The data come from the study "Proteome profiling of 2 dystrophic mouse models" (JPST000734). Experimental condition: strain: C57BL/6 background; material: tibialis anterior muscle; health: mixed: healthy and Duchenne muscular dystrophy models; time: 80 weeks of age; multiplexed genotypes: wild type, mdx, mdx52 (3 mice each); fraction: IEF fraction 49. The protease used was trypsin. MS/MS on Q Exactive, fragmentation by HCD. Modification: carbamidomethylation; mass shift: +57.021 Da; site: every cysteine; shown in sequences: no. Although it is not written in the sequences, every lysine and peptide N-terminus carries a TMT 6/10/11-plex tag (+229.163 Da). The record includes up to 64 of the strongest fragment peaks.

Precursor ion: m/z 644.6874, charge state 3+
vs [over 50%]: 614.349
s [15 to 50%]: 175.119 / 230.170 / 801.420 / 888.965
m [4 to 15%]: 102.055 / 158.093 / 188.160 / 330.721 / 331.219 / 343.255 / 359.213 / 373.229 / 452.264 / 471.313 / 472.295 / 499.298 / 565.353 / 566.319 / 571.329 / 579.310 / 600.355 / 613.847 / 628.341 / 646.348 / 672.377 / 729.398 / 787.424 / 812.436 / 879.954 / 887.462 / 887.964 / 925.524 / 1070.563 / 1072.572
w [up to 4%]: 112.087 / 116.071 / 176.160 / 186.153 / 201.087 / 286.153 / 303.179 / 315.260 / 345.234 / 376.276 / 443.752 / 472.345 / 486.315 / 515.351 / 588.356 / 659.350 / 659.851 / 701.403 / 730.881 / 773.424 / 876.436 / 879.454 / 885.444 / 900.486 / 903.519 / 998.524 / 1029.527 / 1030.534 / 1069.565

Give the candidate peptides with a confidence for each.
ELE(+14.02)GEVENEQKR, fairly confident, 90%

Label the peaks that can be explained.
230.170 -> tag ion, 175.119 -> y(1), 801.420 -> b(5), 359.213 -> b(1), 452.264 -> y(5)²⁺, 672.377 -> b(4), 331.219 -> a(1), 102.055 -> immonium E, 472.295 -> b(2), 330.721 -> y(3)²⁺, 566.319 -> y(7)²⁺, 787.424 -> y(11)²⁺, 158.093 -> y(1)-NH3, 900.486 -> b(6), 659.851 -> y(9)²⁺ M+1, 773.424 -> a(5), 1030.534 -> b(7) M+1, 903.519 -> y(5), 515.351 -> y(2)-NH3, 112.087 -> immonium R-NH3, 659.350 -> y(9)²⁺, 1029.527 -> b(7), 443.752 -> y(5)-NH3²⁺, 730.881 -> y(10)²⁺

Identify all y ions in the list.
y1, y3, y5, y7, y9, y10 and y11.

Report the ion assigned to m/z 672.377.
Assignment for m/z 672.377: b(4), i.e. the first 4 residues (ELEG), charge 1+.

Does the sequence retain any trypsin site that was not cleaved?
Uncut after K11; total 1.

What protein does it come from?
Myosin-1 (Myh1, Q5SX40), residues 1828 to 1839 (not unique: other genes encoding it, 1).